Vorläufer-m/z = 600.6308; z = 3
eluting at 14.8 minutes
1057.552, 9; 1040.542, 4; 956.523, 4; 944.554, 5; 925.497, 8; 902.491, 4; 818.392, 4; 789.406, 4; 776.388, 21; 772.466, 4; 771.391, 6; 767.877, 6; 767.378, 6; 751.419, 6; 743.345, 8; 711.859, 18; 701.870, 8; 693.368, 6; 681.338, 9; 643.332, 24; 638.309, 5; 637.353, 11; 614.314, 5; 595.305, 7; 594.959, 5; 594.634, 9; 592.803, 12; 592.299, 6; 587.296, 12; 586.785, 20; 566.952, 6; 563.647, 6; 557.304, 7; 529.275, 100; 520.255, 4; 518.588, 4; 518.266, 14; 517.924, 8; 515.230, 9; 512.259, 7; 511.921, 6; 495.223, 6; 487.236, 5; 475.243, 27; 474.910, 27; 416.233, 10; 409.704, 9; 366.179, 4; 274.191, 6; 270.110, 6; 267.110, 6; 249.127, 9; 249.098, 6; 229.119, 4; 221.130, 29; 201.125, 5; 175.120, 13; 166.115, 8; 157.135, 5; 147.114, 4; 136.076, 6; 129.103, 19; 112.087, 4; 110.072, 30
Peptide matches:
#1 TFEHIDPETVGNERR (near certain)
Mods: none
Formula: C76H118N24O27
Mass error: +6.0 ppm
Cleavages seen: 9 of 14
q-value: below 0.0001
Protein match: Citramalate synthase (DEACI_0065, A0A8S0VVG6)
Species: Acididesulfobacillus acetoxydans
Measured neutral mass: 1798.871 Da
Assignments:
1057.552, 9 [y9]; 1040.542, 4 [unassigned]; 956.523, 4 [unassigned]; 944.554, 5 [unassigned]; 925.497, 8 [unassigned]; 902.491, 4 [unassigned]; 818.392, 4 [unassigned]; 789.406, 4 [unassigned]; 776.388, 21 [y13^2]; 772.466, 4 [unassigned]; 771.391, 6 [unassigned]; 767.877, 6 [y13-17^2]; 767.378, 6 [y13-18^2]; 751.419, 6 [unassigned]; 743.345, 8 [b6]; 711.859, 18 [y12^2]; 701.870, 8 [unassigned]; 693.368, 6 [unassigned]; 681.338, 9 [unassigned]; 643.332, 24 [y11^2]; 638.309, 5 [unassigned]; 637.353, 11 [unassigned]; 614.314, 5 [y5-17]; 595.305, 7 [unassigned]; 594.959, 5 [p-17^3]; 594.634, 9 [p-18^3]; 592.803, 12 [unassigned]; 592.299, 6 [unassigned]; 587.296, 12 [unassigned]; 586.785, 20 [y10^2]; 566.952, 6 [y14^3]; 563.647, 6 [unassigned]; 557.304, 7 [unassigned]; 529.275, 100 [y9^2]; 520.255, 4 [unassigned]; 518.588, 4 [unassigned]; 518.266, 14 [unassigned]; 517.924, 8 [y13^3]; 515.230, 9 [b4]; 512.259, 7 [unassigned]; 511.921, 6 [unassigned]; 495.223, 6 [internal EHID]; 487.236, 5 [a4]; 475.243, 27 [y12^3 isotope]; 474.910, 27 [y12^3]; 416.233, 10 [y7^2]; 409.704, 9 [unassigned]; 366.179, 4 [internal HID]; 274.191, 6 [unassigned]; 270.110, 6 [unassigned]; 267.110, 6 [internal EH]; 249.127, 9 [b2]; 249.098, 6 [internal EH-18]; 229.119, 4 [internal ID]; 221.130, 29 [a2]; 201.125, 5 [internal TV]; 175.120, 13 [y1]; 166.115, 8 [y2^2]; 157.135, 5 [unassigned]; 147.114, 4 [unassigned]; 136.076, 6 [unassigned]; 129.103, 19 [unassigned]; 112.087, 4 [imm R-17]; 110.072, 30 [imm H]

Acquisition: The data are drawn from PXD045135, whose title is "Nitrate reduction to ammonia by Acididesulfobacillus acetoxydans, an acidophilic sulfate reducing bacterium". In terms of species, the sample is from Acididesulfobacillus acetoxydans. Digest: trypsin. Instrument used: Orbitrap Exploris 480. Fragmentation used: HCD.